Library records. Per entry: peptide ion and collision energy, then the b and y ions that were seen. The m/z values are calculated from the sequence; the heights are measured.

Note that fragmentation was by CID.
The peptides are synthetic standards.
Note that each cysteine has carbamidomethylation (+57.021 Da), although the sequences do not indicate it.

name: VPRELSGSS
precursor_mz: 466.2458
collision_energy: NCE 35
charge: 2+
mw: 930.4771
#ProductMz | height | annotation
193.082 | 25 | y2
197.128 | 12 | b2
250.103 | 8 | y3
337.135 | 29 | y4
341.698 | 8 | b6^2
353.230 | 21 | b3
370.208 | 4 | b7^2
413.725 | 96 | b8^2
416.712 | 100 | y8^2
450.219 | 12 | y5
482.272 | 4 | b4
579.262 | 8 | y6
595.356 | 92 | b5
682.388 | 67 | b6
735.363 | 25 | y7
739.410 | 71 | b7
826.442 | 71 | b8
832.416 | 42 | y8

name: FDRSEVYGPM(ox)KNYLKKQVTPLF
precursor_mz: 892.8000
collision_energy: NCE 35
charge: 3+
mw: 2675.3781
#ProductMz | height | annotation
376.223 | 21 | y3
477.271 | 9 | y4
635.278 | 11 | b5
675.893 | 4 | y11^2
704.398 | 2 | y6
720.832 | 6 | b12^2
734.347 | 17 | b6
739.940 | 4 | y12^2
802.364 | 11 | b13^2
832.493 | 17 | y7
858.906 | 6 | b14^2
861.984 | 4 | y14^2
897.410 | 13 | b7
922.954 | 11 | b15^2
954.432 | 15 | b8
960.588 | 9 | y8
987.001 | 4 | b16^2
1021.561 | 4 | y17^2
1051.030 | 4 | b17^2
1051.484 | 4 | b9
1073.672 | 6 | y9
1100.565 | 32 | b18^2
1129.598 | 11 | y19^2
1151.089 | 100 | b19^2
1198.520 | 4 | b10
1199.615 | 2 | b20^2
1236.735 | 4 | y10
1326.615 | 4 | b11
1350.778 | 4 | y11

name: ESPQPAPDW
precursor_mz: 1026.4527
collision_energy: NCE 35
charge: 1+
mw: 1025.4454
#ProductMz | height | annotation
320.124 | 2 | y2
417.177 | 23 | y3
488.214 | 1 | y4
585.267 | 70 | y5
610.283 | 17 | b6
810.378 | 100 | y7
822.363 | 5 | b8
897.410 | 1 | y8

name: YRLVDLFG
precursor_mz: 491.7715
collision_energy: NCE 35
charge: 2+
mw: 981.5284
#ProductMz | height | annotation
223.108 | 16 | y2
320.172 | 1 | b2
336.192 | 2 | y3
380.721 | 2 | b6^2
451.219 | 5 | y4
454.255 | 100 | b7^2
532.324 | 9 | b4
647.351 | 4 | b5
663.371 | 1 | y6
760.435 | 34 | b6

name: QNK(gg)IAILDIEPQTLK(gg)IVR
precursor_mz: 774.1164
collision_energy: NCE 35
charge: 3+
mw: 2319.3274
#ProductMz | height | annotation
243.109 | 2 | b2
274.187 | 4 | y2
371.750 | 1 | y5^2
387.271 | 10 | y3
422.274 | 2 | y6^2
485.247 | 1 | b3
505.785 | 3 | b8^2
534.830 | 100 | y8^2
562.327 | 2 | b9^2
598.331 | 2 | b4
599.351 | 9 | y9^2
626.848 | 3 | b10^2
629.409 | 15 | y4
655.893 | 12 | y10^2
669.368 | 2 | b5
675.375 | 1 | b11^2
713.407 | 13 | y11^2
739.404 | 1 | b12^2
742.493 | 12 | y5
782.452 | 2 | b6
789.928 | 1 | b13^2
826.491 | 14 | y13^2
843.541 | 11 | y6
846.470 | 1 | b14^2
862.009 | 19 | y14^2
895.536 | 3 | b7
918.551 | 7 | y15^2
967.539 | 3 | b15^2
971.600 | 3 | y7
1010.563 | 5 | b8
1024.081 | 2 | b16^2
1039.620 | 4 | y16^2
1068.652 | 68 | y8
1073.615 | 3 | b17^2
1096.642 | 2 | y17^2
1123.647 | 2 | b9
1197.695 | 12 | y9
1252.690 | 5 | b10
1310.779 | 1 | y10
1425.806 | 2 | y11

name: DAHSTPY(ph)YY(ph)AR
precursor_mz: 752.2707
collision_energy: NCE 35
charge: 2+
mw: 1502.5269
#ProductMz | height | annotation
246.156 | 3 | y2
324.130 | 23 | b3
411.162 | 7 | b4
426.650 | 2 | b7^2
448.143 | 2 | y5^2
489.186 | 4 | y3
496.669 | 3 | y6^2
508.181 | 4 | b8^2
512.210 | 14 | b5
547.193 | 2 | y7^2
590.709 | 2 | y8^2
609.263 | 3 | b6
629.696 | 2 | b9^2
652.249 | 3 | y4
659.239 | 44 | y9^2
665.215 | 5 | b10^2
694.757 | 32 | y10^2
895.279 | 4 | y5
992.331 | 100 | y6
1015.356 | 3 | b8
1093.379 | 24 | y7
1180.411 | 28 | y8
1258.385 | 2 | b9
1329.422 | 4 | b10

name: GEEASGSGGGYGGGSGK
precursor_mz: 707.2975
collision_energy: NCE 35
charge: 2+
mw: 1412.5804
#ProductMz | height | annotation
204.134 | 3 | y2
316.114 | 11 | b3
348.188 | 8 | y4
387.151 | 8 | b4
405.209 | 10 | y5
462.231 | 32 | y6
470.710 | 4 | y12^2
474.183 | 18 | b5
514.226 | 6 | y13^2
531.205 | 12 | b6
549.744 | 9 | y14^2
614.265 | 29 | y15^2
618.237 | 23 | b7
625.294 | 11 | y7
675.258 | 39 | b8
678.787 | 60 | y16^2
682.315 | 46 | y8
732.279 | 5 | b9
739.337 | 36 | y9
789.301 | 3 | b10
796.358 | 78 | y10
883.390 | 40 | y11
940.412 | 100 | y12
952.364 | 18 | b11
1009.386 | 13 | b12
1027.444 | 76 | y13
1066.407 | 4 | b13
1098.481 | 28 | y14
1123.429 | 9 | b14
1210.461 | 6 | b15
1227.524 | 5 | y15
1267.482 | 3 | b16

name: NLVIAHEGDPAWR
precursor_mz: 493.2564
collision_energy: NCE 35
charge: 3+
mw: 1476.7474
#ProductMz | height | annotation
228.134 | 9 | b2
265.148 | 2 | y4^2
327.203 | 9 | b3
440.287 | 1 | b4
475.241 | 3 | b9^2
484.223 | 1 | y8^2
519.741 | 6 | y9^2
529.288 | 4 | y4
576.283 | 36 | y10^2
625.817 | 100 | y11^2
682.359 | 1 | y12^2

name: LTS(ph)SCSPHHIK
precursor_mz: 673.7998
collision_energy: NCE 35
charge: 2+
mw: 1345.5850
#ProductMz | height | annotation
215.139 | 6 | b2
260.197 | 16 | y2
382.137 | 8 | b3
397.256 | 29 | y3
439.719 | 6 | y7^2
469.169 | 8 | b4
483.235 | 64 | y8^2
534.315 | 22 | y4
544.205 | 8 | b9^2
566.734 | 93 | y9^2
600.747 | 49 | b10^2
617.258 | 44 | y10^2
629.200 | 32 | b5
631.367 | 89 | y5
716.232 | 12 | b6
718.399 | 59 | y6
813.285 | 1 | b7
878.430 | 26 | y7
950.344 | 20 | b8
965.462 | 100 | y8
1087.403 | 22 | b9
1132.461 | 13 | y9
1200.487 | 23 | b10

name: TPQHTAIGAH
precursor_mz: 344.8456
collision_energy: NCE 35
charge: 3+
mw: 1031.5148
#ProductMz | height | annotation
156.077 | 12 | y1
199.108 | 19 | b2
232.616 | 6 | b4^2
283.140 | 19 | b5^2
284.135 | 31 | y3
285.156 | 19 | y6^2
318.659 | 31 | b6^2
327.166 | 19 | b3
397.219 | 50 | y4
417.714 | 31 | y8^2
464.225 | 12 | b4
466.241 | 100 | y9^2
468.257 | 12 | y5

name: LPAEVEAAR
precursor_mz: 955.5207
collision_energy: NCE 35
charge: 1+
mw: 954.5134
#ProductMz | height | annotation
282.181 | 1 | b3
317.193 | 22 | y3
411.224 | 10 | b4
446.236 | 4 | y4
510.292 | 11 | b5
545.304 | 100 | y5
639.335 | 12 | b6
674.347 | 24 | y6
710.372 | 19 | b7
745.384 | 68 | y7
781.409 | 18 | b8
842.437 | 17 | y8

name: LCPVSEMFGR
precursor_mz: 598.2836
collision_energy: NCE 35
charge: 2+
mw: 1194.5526
#ProductMz | height | annotation
175.119 | 2 | y1
274.122 | 27 | b2
379.209 | 2 | y3
461.726 | 16 | y8^2
470.243 | 3 | b4
510.249 | 2 | y4
541.742 | 4 | y9^2
639.292 | 2 | y5
726.324 | 6 | y6
922.445 | 100 | y8